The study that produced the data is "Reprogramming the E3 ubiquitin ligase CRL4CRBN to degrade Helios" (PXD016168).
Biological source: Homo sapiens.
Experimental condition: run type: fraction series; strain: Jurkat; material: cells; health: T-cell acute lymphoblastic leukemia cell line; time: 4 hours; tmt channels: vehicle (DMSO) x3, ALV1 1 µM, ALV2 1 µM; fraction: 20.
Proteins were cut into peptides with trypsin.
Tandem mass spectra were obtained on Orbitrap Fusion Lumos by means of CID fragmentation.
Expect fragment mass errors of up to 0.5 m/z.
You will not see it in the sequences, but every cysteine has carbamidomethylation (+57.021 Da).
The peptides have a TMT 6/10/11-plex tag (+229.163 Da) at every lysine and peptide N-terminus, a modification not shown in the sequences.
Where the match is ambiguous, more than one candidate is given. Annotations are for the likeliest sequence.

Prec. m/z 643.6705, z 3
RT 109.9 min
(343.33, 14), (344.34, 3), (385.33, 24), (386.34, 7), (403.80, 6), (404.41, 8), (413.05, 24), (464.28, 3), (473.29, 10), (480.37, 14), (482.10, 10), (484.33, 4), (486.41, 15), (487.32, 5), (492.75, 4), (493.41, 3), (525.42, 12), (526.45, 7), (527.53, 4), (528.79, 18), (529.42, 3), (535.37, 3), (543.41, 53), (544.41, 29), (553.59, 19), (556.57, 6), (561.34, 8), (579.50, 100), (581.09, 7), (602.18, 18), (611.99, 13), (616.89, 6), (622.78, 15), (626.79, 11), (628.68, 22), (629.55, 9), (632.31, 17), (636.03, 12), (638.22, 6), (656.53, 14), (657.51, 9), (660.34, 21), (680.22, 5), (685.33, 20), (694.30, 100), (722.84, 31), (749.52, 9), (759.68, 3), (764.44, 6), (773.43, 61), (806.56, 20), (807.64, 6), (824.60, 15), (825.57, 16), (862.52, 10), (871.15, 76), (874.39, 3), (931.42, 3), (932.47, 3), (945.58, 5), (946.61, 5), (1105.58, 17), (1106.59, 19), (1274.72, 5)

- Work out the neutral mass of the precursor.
  With 1.00728 as the proton mass, (m/z − 1.00728) × 3 = 1927.990 Da.

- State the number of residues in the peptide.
  Its length is 16 residues.

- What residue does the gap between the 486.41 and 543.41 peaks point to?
  The gap is 57.00, which matches glycine (G), residue mass 57.02.

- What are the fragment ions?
  b11²⁺ (694.30) | y5 (543.41) | b12²⁺ (722.84) | y3 (385.33) | y8²⁺ (413.05) | y8-H2O (806.56) | b8²⁺ (553.59) | b9²⁺ (602.18) | b8 (1105.58) | y4 (486.41) | y8 (824.60) | y6 (656.53) | b1 (343.33) | y5-H2O (525.42) | b7²⁺ (473.29) | y3 M+1 (386.34) | y8-H2O M+1 (807.64) | y8-H2O²⁺ (403.80) | y4 M+1 (487.32) | b7 (945.58) | y9²⁺ (492.75)

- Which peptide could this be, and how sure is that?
  LPSTSDDCPAIGTPLR (99%)

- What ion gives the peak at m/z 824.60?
  Identity of m/z 824.60: y8 - the last 8 residues (PAIGTPLR), charge 1+.

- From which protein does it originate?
  Mediator of RNA polymerase II transcription subunit 1 (MED1, Q15648), residues 793 to 808.

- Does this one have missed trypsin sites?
  No, none.